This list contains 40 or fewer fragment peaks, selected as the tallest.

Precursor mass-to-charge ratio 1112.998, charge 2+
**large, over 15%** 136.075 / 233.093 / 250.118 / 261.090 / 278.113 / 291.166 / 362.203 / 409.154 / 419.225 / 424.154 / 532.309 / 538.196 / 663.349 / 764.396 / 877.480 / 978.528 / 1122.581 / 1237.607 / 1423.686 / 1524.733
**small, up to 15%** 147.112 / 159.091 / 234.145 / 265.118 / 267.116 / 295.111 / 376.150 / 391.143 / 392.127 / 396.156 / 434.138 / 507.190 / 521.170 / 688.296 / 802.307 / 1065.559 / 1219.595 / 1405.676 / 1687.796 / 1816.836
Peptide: NYMEYTWDGSTLTMLGAGSK
Estimated probability: 99%
Alternatives: none
Modifications: none; Theoretical neutral mass: 2223.9817 Da; Order not shown by the fragments: N1-Y2
Peaks accounted for: 147.112 is y1; 234.145 is y2; 291.166 is y3; 362.203 is y4; 419.225 is y5; 532.309 is y6; 663.349 is y7; 764.396 is y8; 877.480 is y9; 978.528 is y10; 1065.559 is y11; 1122.581 is y12; 1237.607 is y13; 1423.686 is y14; 1524.733 is y15; 1687.796 is y16; 1816.836 is y17; 278.113 is b2; 409.154 is b3; 538.196 is b4; 802.307 is b6; 1219.595 is y13-H2O; 1405.676 is y14-H2O; 261.090 is b2-NH3; 391.143 is b3-H2O; 392.127 is b3-NH3; 521.170 is b4-NH3; 250.118 is a2; 233.093 is int. TM; 265.118 is int. YT; 267.116 is int. YM-CO; 295.111 is int. YM; 424.154 is int. YME; 136.075 is Y immonium; 159.091 is W immonium

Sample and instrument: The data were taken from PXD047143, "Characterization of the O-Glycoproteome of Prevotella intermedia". Taxonomy: Prevotella intermedia ATCC 25611 = DSM 20706. Recorded for this sample: strain: ATCC 25611. Proteolysis was carried out with trypsin. Measured on Orbitrap Fusion Lumos.